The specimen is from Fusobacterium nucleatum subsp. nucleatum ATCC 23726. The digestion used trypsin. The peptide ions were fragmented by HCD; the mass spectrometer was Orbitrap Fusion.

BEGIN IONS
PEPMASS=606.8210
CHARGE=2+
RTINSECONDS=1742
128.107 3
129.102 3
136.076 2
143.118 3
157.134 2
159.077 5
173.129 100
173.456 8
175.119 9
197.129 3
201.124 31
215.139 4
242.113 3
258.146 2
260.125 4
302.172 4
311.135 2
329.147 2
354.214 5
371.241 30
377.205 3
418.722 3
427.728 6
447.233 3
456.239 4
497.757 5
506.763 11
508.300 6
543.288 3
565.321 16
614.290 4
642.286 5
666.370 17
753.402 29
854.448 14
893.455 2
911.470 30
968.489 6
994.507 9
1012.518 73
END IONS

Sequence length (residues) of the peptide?
12 residues long.

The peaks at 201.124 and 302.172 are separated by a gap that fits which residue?
With a residue mass of 101.048, threonine (T) matches the gap of 101.048.

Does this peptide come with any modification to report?
No modification to report.

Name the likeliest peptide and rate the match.
TVTGTSTGHPVR, very high, 99%

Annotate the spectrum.
a2 at 173.13; y10 at 1012.52; b2 at 201.12; y3 at 371.24; y9 at 911.47; y7 at 753.40; y6 at 666.37; y5 at 565.32; y8 at 854.45; y10 2+ at 506.76; y1 at 175.12; y10-H2O at 994.51; y4 at 508.30; y8 2+ at 427.73; y10-H2O 2+ at 497.76; y3-NH3 at 354.21; TG internal at 159.08; y9 2+ at 456.24; TGT internal at 260.13; b3 at 302.17; PV internal at 197.13; TGT-H2O internal at 242.11; y8-H2O 2+ at 418.72; y7 2+ at 377.21; y9-H2O 2+ at 447.23; y9-H2O at 893.46; VTG internal at 258.15